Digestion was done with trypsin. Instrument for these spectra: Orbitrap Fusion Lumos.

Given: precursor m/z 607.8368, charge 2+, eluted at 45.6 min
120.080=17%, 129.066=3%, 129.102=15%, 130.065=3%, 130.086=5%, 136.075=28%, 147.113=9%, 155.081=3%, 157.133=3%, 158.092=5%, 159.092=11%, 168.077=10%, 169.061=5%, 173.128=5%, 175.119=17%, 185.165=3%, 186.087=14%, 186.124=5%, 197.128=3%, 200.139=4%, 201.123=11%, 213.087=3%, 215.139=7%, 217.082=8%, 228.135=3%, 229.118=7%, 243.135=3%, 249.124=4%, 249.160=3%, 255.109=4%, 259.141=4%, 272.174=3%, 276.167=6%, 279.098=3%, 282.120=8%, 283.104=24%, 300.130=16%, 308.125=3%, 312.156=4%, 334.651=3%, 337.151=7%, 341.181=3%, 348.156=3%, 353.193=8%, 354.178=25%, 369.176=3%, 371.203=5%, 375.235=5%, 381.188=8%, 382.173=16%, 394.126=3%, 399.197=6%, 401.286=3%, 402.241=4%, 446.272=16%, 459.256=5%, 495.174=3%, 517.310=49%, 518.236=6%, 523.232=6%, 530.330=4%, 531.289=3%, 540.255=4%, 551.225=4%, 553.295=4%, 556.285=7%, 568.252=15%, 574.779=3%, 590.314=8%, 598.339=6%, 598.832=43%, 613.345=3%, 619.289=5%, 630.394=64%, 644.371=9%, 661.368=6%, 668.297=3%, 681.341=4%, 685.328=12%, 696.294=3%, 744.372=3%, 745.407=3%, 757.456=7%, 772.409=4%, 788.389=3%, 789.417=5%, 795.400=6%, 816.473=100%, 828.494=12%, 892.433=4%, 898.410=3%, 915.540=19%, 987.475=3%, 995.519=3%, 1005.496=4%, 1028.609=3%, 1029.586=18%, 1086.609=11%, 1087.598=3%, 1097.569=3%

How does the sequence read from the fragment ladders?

With a charge of 2+, the precursor at m/z 607.8368 amounts to 1213.659 Da as a neutral molecule.

The y ions, taken from the C-terminus, build up from water plus a proton (19.018):
y1 175.119: +156.101 = R
y2 276.167: +101.048 = T
y3 375.235: +99.068 = V
y4 446.272: +71.037 = A
y5 517.310: +71.038 = A
y6 630.394: +113.084 = L/I
y7 816.473: +186.079 = W
y8 915.540: +99.067 = V
y9 1029.586: +114.046 = N
y10 1086.609: +57.023 = G
From the end of the y ladder to the whole peptide (MH+): 128.06 = Q

b ladder, starting at 1.007 for a proton, read from the N-terminus:
b2 186.087: +185.080 = maybe A + N, or G + Q; order not shown
b3 300.130: +114.043 = N
b4 399.197: +99.067 = V

The matched sequence, QGNVWLAAVTR, has a theoretical mass of 1213.657 Da. Caveat: nothing in these steps tells L from I.

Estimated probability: 99%
Identified fragments: 158.09 a2, 159.09 imm(W), 168.08 b2-H2O, 169.06 b2-NH3, 173.13 int(VT-CO), 175.12 y1, 186.09 b2, 201.12 int(VT), 259.14 y2-NH3, 276.17 y2, 282.12 b3-H2O, 283.10 b3-NH3, 300.13 b3, 371.20 a4, 375.24 y3, 381.19 b4-H2O, 382.17 b4-NH3, 399.20 b4, 446.27 y4, 517.31 y5, 568.25 b5-NH3, 598.83 p-H2O(2+), 630.39 y6, 681.34 b6-NH3, 816.47 y7, 915.54 y8, 1029.59 y9, 1086.61 y10